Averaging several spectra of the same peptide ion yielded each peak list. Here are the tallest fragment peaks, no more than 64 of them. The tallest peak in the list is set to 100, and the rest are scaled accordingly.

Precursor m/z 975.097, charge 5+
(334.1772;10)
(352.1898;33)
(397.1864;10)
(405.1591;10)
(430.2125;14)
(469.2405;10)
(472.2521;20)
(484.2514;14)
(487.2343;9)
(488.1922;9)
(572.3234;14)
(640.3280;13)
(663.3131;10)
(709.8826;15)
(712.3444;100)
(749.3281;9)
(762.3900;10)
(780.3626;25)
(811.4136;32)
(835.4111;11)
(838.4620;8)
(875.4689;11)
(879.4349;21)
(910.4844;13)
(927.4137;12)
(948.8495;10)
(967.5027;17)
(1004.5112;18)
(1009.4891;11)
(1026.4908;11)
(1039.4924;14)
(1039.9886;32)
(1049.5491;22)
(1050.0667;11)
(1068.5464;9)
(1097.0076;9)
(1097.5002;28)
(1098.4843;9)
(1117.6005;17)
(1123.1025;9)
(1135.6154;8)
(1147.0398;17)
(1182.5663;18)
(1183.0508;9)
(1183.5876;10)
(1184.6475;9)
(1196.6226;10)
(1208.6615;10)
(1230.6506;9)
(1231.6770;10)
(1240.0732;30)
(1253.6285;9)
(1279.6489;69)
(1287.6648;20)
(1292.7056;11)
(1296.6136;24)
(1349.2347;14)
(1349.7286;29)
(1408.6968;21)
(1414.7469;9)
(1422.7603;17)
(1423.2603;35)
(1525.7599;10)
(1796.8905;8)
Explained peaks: 405.1591 = internal-PFC(cam) | 430.2125 = b4 | 469.2405 = b5-H2O | 484.2514 = y4 | 487.2343 = b5 | 640.3280 = y12^2 | 712.3444 = y6 | 811.4136 = y7 | 838.4620 = b25^3 | 910.4844 = y8 | 967.5027 = y9 | 1068.5464 = y10 | 1117.6005 = b32^3 | 1182.5663 = y11 | 1183.5876 = b12 | 1196.6226 = y33^3 | 1230.6506 = b35^3 | 1279.6489 = y12 | 1292.7056 = b26^2 | 1349.7286 = b27^2 | 1408.6968 = y13 | 1414.7469 = b28-NH3^2 | 1423.2603 = b28^2 | 1796.8905 = b34^2
Suggested sequence: C(cam)GIVGLPN(deam)VGKSTLFNALTKAGIEAANFPFC(cam)TIEPNTGVVPMPDPR
Chance of being right: 40%
Runners-up: C(cam)GIVGLPNVGKSTLFN(deam)ALTKAGIEAANFPFC(cam)TIEPNTGVVPMPDPR, 35%; C(cam)GIVGLPNVGKSTLFNALTKAGIEAAN(deam)FPFC(cam)TIEPNTGVVPMPDPR, 10%
The site of the modification is ambiguous.
From protein: Ribosome-binding ATPase YchF (ychF, P0ABU2)
Protein positions: 5-50

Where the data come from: Sample origin: Escherichia coli. The peptide ions were fragmented by HCD.